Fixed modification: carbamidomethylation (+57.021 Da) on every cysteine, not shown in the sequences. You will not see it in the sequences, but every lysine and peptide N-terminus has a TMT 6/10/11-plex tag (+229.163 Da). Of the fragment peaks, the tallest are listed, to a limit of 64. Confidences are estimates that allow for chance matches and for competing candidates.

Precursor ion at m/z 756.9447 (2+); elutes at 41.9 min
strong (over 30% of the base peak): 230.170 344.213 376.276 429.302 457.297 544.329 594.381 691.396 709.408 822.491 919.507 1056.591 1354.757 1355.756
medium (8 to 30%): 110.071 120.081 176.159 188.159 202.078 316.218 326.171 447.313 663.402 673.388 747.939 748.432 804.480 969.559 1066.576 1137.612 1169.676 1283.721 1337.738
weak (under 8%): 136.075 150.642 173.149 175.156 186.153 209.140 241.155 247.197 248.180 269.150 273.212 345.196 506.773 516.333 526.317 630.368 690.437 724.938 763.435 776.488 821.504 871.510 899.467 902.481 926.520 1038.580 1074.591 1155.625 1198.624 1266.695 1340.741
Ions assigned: 120.081 immonium F; 230.170 intact tag; 316.218 a1; 344.213 b1; 376.276 y1; 429.302 a2; 447.313 y2; 457.297 b2; 516.333 a3; 526.317 b3-H2O; 544.329 b3; 594.381 y3; 663.402 a4; 673.388 b4-H2O; 691.396 b4; 709.408 y4; 747.939 parent-H2O 2+; 748.432 parent-NH3 2+; 776.488 a5; 804.480 b5; 822.491 y5; 902.481 b6-NH3; 919.507 b6; 969.559 y6; 1038.580 y7-H2O; 1056.591 y7; 1066.576 b7; 1137.612 b8; 1169.676 y8
What it could be:
1. NISFLDFAK, probability 99%
Chemical formula: C66[13C]8H115N13[15N]2O18
Error: -0.3 ppm
Matched intensity: 75%
Stretches of unproven order: none

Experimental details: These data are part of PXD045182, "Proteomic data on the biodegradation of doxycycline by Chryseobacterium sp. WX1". Sample organism: Chryseobacterium sp. P567. Sample details: strain: WX1; material: cells; time: 24 h; medium: doxycycline degradation medium. Protein digestion was performed with trypsin. Setup: Orbitrap Exploris 480, HCD.